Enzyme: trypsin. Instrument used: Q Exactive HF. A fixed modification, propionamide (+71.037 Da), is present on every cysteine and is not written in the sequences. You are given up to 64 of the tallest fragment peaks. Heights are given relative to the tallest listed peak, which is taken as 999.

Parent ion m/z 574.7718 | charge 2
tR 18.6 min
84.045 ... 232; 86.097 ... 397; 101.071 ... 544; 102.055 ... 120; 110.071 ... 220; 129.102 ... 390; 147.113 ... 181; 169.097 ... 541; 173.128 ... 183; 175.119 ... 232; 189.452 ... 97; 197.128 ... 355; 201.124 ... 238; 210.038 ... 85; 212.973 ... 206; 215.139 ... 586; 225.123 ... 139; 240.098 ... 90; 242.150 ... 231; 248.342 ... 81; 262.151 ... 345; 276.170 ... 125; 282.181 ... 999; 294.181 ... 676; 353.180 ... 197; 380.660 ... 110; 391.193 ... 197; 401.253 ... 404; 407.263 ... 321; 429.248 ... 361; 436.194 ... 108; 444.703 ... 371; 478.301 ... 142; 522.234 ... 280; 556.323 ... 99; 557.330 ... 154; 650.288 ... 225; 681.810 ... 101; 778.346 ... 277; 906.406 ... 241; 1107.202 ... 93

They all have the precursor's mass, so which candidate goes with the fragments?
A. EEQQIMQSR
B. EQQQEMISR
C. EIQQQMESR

C. For the b and y ions, the match counts are 2 for A, 2 for B and 7 for C.

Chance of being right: 0.99
Peak assignments: 175.119 y1, 262.151 y2, 391.193 y3, 522.234 y4, 650.288 y5, 778.346 y6, 906.406 y7, 444.703 y7-18^2, 225.123 b2-18, 353.180 b3-18, 102.055 a1, 215.139 a2, 84.045 imm E-18, 86.097 imm L/I, 101.071 imm Q